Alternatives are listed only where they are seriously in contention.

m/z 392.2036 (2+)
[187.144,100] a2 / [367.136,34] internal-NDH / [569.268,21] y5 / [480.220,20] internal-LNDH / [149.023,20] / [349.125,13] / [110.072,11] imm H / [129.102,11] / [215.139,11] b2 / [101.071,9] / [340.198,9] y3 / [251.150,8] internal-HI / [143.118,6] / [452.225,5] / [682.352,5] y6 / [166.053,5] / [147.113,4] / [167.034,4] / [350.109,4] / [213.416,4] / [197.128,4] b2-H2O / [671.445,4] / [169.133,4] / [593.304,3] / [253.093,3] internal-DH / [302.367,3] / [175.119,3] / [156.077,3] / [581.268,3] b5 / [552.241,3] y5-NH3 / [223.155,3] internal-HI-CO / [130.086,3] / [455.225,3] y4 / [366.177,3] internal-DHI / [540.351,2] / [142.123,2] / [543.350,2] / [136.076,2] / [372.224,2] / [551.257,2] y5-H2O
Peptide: TLNDHIA (prob. 0.99)
Modifications: none
Theoretical neutral mass: 782.3923 Da
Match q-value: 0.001
Neutral mass: 782.393 Da

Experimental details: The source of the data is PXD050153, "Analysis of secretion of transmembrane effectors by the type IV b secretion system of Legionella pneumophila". Biological source: Legionella pneumophila. enzyme=trypsin. The measurements used Q Exactive as the mass spectrometer and HCD for fragmentation.